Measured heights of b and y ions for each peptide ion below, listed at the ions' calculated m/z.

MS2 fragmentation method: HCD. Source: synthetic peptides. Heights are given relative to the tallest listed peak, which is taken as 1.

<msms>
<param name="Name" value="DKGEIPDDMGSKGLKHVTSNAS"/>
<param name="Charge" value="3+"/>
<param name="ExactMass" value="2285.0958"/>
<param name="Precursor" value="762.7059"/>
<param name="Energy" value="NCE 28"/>
<mz_values>106.050 244.129 430.193 479.210 543.277 640.330 708.867 715.337 722.343 766.380 870.384 872.420 904.454 928.962 1021.994</mz_values>
<intensity_values>0.09 0.34 0.20 0.08 0.44 0.06 0.19 0.13 0.11 0.07 0.12 1.00 0.12 0.21 0.84</intensity_values>
<annotation>"y1+" "b2+" "b4+" "y5+" "b5+" "b6+" "y14++" "y7+" "b14++" "y15++" "b8+" "y17++" "b17++" "y18++" "y20++"</annotation>
</msms>

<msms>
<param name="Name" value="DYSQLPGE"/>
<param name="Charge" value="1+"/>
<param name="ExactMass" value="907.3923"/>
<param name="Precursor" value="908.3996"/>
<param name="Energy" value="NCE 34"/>
<mz_values>148.060 205.082 279.098 302.135 366.130 415.219 494.188 607.272 704.325</mz_values>
<intensity_values>0.01 0.07 0.84 1.00 0.20 0.18 0.15 0.16 0.01</intensity_values>
<annotation>"y1+" "y2+" "b2+" "y3+" "b3+" "y4+" "b4+" "b5+" "b6+"</annotation>
</msms>

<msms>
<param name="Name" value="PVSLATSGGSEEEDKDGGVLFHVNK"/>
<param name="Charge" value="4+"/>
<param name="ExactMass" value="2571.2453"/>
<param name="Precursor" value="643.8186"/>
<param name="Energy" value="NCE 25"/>
<mz_values>147.113 197.128 261.156 284.160 322.679 379.221 397.245 405.228 468.282 485.777 497.283 569.329 601.623 607.338 620.630 644.352 664.852 668.648 702.331 726.010 729.373 757.436 763.705 770.404 792.715 793.894 809.387 825.738 858.415 901.931 908.416 930.442 958.953 1002.469 1052.993 1088.511</mz_values>
<intensity_values>0.01 0.03 0.01 0.01 0.01 0.01 0.01 0.01 0.01 0.01 0.01 0.01 0.01 0.01 0.01 1.00 0.01 0.01 0.01 0.01 0.01 0.01 0.01 0.01 0.03 0.01 0.01 0.01 0.01 0.01 0.01 0.01 0.01 0.02 0.01 0.01</intensity_values>
<annotation>"y1+" "b2+" "y2+" "b3+" "y5++" "y6++" "b4+" "y11+++" "b5+" "y9++" "y4+" "b6+" "y16+++" "y11++" "y17+++" "y5+" "y12++" "y19+++" "y20+++" "y21+++" "y13++" "y6+" "y22+++" "b9+" "y23+++" "y14++" "b24+++" "y24+++" "y15++" "y16++" "b19++" "y17++" "y18++" "y19++" "y20++" "y21++"</annotation>
</msms>

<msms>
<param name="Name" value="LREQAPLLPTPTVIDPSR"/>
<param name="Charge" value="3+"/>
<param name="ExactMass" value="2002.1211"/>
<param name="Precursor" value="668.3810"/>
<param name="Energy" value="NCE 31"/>
<mz_values>175.119 299.669 348.195 359.204 394.219 404.737 442.745 461.279 474.231 493.269 527.294 541.796 560.330 587.315 598.331 598.338 686.383 787.431 808.468 884.484 921.552 985.531 1082.584 1119.652</mz_values>
<intensity_values>0.11 0.03 0.19 0.76 0.01 0.05 0.48 0.07 0.10 0.04 0.03 0.07 0.01 0.28 0.20 0.20 0.20 0.20 0.64 0.72 1.00 0.07 0.44 0.14</intensity_values>
<annotation>"y1+" "b5++" "b6++" "y3+" "y7++" "b7++" "y8++" "b8++" "y4+" "y9++" "b4+" "y10++" "b10++" "y5+" "b5+" "y11++" "y6+" "y7+" "b7+" "y8+" "b8+" "y9+" "y10+" "b10+"</annotation>
</msms>

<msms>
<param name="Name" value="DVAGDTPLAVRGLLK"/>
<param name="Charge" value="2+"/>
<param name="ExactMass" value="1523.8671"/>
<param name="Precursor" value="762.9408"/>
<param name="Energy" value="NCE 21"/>
<mz_values>147.113 215.103 260.197 286.140 534.350 559.236 586.404 620.375 655.893 705.427 939.478 966.646 1067.693 1265.685 1378.769</mz_values>
<intensity_values>0.18 0.20 0.19 0.15 1.00 0.43 0.16 0.30 0.74 0.82 0.17 0.85 0.42 0.19 0.25</intensity_values>
<annotation>"y1+" "b2+" "y2+" "b3+" "y10++" "b6+" "y5+" "y12++" "y13++" "y14++" "b10+" "y9+" "y10+" "b13+" "b14+"</annotation>
</msms>

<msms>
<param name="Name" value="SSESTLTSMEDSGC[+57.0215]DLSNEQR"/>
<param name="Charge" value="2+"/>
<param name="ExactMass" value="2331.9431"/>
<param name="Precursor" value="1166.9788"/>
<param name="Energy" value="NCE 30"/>
<mz_values>175.119 303.178 304.114 432.220 546.263 633.295 706.325 746.379 861.406 1021.437 1078.458 1165.490 1280.517 1409.560 1540.600 1627.632 1728.680</mz_values>
<intensity_values>0.31 0.44 0.15 0.12 0.41 1.00 0.10 0.49 0.48 0.12 0.59 0.95 0.69 0.58 0.60 0.56 0.42</intensity_values>
<annotation>"y1+" "y2+" "b3+" "y3+" "y4+" "y5+" "b7+" "y6+" "y7+" "y8+" "y9+" "y10+" "y11+" "y12+" "y13+" "y14+" "y15+"</annotation>
</msms>

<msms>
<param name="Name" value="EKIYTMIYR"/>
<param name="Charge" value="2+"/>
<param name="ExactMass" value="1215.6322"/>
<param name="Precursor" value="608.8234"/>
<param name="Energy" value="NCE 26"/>
<mz_values>175.119 258.145 338.182 371.229 451.266 534.292 544.302 582.307 683.354 846.418 959.502</mz_values>
<intensity_values>0.05 0.14 0.08 0.34 0.08 0.06 0.16 0.17 0.41 1.00 0.84</intensity_values>
<annotation>"y1+" "b2+" "y2+" "b3+" "y3+" "b4+" "y8++" "y4+" "y5+" "y6+" "y7+"</annotation>
</msms>

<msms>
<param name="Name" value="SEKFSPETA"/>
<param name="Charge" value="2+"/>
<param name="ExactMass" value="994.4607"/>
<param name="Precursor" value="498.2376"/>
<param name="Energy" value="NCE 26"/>
<mz_values>191.103 217.082 290.142 320.145 338.669 345.177 403.190 417.198 453.714 454.722 492.245 504.230 579.277 651.298 676.330 779.393 805.373 906.420 908.436</mz_values>
<intensity_values>0.94 0.23 0.01 0.01 0.10 0.07 0.18 0.22 0.31 0.01 0.15 0.04 0.54 0.01 0.06 0.22 1.00 0.08 0.01</intensity_values>
<annotation>"y2+" "b2+" "b5++" "y3+" "b6++" "b3+" "b7++" "y4+" "b8++" "y8++" "b4+" "y5+" "b5+" "y6+" "b6+" "y7+" "b7+" "b8+" "y8+"</annotation>
</msms>

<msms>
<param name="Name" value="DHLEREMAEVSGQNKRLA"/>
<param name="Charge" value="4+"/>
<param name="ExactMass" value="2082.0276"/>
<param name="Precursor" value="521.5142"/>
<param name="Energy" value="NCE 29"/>
<mz_values>203.139 253.093 301.193 359.240 366.177 390.685 393.733 435.231 437.249 456.206 486.783 487.335 491.724 530.279 551.304 556.245 573.293 586.823 601.378 605.780 610.988 649.296 652.343 873.490</mz_values>
<intensity_values>0.07 0.44 0.07 0.04 0.06 0.05 0.05 0.02 0.04 0.06 0.06 0.03 0.07 0.08 0.07 0.19 0.25 0.08 0.15 0.08 1.00 0.06 0.04 0.05</intensity_values>
<annotation>"y2+" "b2+" "y5++" "y3+" "b3+" "b6++" "y7++" "y12+++" "y8++" "b7++" "y9++" "y4+" "b8++" "y14+++" "y10++" "b9++" "y15+++" "y11++" "y5+" "b10++" "y16+++" "b11++" "y12++" "y8+"</annotation>
</msms>

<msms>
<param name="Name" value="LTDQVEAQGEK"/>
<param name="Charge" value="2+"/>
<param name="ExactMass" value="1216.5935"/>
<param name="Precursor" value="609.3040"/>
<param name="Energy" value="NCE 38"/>
<mz_values>147.113 215.139 333.177 461.235 532.273 661.315 760.384 888.442 1003.469 1104.517</mz_values>
<intensity_values>1.00 0.72 0.62 0.44 0.76 0.82 0.80 0.28 0.67 0.30</intensity_values>
<annotation>"y1+" "b2+" "y3+" "y4+" "y5+" "y6+" "y7+" "y8+" "y9+" "y10+"</annotation>
</msms>